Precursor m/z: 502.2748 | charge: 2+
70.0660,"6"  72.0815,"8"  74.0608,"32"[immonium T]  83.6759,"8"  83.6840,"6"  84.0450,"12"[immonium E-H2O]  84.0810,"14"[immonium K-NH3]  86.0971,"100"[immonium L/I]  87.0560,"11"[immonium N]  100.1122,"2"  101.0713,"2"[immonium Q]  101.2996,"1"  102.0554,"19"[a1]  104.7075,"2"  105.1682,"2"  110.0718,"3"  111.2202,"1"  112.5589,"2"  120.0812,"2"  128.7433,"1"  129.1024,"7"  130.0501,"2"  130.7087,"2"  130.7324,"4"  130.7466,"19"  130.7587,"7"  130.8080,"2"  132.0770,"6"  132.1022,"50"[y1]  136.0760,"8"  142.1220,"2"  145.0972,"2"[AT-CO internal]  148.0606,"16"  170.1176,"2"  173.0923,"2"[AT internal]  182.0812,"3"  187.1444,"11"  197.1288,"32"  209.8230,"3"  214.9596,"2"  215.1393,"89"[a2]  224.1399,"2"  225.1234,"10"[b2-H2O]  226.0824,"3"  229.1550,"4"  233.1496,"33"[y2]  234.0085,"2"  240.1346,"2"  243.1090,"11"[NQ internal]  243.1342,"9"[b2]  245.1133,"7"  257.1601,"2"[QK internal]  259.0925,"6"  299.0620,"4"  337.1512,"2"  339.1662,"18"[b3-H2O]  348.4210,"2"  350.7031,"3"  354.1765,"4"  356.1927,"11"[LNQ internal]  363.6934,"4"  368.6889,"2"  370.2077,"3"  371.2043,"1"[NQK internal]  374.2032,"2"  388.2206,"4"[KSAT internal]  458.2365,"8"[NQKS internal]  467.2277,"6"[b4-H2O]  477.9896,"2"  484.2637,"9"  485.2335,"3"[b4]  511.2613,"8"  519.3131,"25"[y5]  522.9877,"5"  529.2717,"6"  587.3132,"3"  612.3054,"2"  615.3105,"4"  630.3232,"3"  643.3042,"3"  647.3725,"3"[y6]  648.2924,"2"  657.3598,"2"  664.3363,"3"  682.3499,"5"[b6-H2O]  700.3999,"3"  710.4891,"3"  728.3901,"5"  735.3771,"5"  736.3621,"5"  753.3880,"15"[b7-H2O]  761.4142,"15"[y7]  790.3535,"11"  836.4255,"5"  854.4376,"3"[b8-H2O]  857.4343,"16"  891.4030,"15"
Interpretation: ELNQKSATL, confident
Modified residues: none
Formula: C42H74N12O16
Monoisotopic mass: 1002.5346 Da
Error: +0.5 ppm
Share of listed intensity explained: 60%
Cleavages seen: 5 of 8
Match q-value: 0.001
Source protein: Kinesin-1 heavy chain (KIF5B, P33176)
Protein positions: 522-530
Taxon: Homo sapiens
Observed mass: 1002.535 Da

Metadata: Species of origin: Homo sapiens. Sample details: material: lung tumor tissue; clinical group: non-small cell lung carcinoma; extract: MHC class I immunoprecipitation (W6/32), eluted peptides. No protease digestion was performed before the peptides were measured. The spectra were recorded on orbitrap.